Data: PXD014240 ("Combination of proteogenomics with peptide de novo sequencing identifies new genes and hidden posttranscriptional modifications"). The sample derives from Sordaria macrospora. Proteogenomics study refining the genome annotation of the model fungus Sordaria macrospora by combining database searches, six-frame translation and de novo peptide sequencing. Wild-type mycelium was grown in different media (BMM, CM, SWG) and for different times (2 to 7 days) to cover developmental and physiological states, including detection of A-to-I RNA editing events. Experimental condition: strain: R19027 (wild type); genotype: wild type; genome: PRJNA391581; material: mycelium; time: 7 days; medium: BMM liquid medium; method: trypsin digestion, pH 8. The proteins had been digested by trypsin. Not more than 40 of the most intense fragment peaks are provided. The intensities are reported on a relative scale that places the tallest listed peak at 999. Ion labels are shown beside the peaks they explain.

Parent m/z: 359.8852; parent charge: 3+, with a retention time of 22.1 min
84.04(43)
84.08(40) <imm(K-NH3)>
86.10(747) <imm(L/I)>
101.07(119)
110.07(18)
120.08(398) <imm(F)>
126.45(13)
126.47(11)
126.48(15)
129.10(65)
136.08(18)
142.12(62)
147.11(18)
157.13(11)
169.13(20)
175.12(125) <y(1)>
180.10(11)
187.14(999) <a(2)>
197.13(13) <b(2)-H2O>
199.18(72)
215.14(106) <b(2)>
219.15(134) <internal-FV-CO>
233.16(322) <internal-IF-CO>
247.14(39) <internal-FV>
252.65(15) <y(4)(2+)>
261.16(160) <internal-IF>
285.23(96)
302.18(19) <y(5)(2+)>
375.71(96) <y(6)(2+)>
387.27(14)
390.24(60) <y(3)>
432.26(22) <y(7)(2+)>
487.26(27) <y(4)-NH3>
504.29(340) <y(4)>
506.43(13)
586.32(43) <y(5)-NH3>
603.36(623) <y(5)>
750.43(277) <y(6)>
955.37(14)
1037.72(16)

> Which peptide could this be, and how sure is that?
{"TIIFVNSKR": "99%"}

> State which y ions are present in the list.
y1, y3, y4, y5, y6 and y7.